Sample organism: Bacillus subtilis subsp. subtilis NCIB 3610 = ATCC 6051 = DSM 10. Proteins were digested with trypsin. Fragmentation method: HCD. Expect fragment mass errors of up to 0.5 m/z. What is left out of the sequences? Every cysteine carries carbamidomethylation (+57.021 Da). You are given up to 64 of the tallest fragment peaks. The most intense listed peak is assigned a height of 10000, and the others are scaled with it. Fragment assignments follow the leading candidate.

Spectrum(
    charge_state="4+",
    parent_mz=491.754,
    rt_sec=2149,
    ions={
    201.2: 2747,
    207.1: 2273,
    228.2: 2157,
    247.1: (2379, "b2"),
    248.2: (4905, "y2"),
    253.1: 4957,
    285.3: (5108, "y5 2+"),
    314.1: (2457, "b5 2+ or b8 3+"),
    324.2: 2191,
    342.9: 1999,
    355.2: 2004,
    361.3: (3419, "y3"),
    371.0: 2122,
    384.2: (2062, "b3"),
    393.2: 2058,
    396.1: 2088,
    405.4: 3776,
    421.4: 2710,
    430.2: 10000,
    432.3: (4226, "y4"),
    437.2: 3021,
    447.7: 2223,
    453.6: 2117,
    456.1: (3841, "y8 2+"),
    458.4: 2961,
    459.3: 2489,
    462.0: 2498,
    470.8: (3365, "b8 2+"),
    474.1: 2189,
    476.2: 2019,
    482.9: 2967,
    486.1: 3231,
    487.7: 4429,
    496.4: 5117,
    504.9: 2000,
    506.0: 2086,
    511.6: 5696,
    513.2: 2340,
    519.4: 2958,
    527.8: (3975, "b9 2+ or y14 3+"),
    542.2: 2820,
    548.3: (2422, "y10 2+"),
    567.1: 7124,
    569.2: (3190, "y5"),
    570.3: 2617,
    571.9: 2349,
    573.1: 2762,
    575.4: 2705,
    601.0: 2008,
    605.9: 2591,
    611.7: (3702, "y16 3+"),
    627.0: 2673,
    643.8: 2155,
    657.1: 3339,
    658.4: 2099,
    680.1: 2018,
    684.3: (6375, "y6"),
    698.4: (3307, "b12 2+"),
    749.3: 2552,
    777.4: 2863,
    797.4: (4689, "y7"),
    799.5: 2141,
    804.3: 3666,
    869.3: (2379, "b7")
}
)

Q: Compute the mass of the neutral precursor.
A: Multiplying (m/z − 1.00728) by 4 gives a neutral mass of 1962.987 Da.

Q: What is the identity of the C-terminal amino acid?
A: Lysine, written K.

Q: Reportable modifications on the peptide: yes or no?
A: Negative.

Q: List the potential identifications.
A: MDHDKLEANLLDHALTK
Match probability: 0.99

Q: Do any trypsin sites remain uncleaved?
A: Yes: after K5 (1 in all).

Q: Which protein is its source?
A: Uncharacterized HTH-type transcriptional regulator YwhA (ywhA, P70993), residues 1 to 17.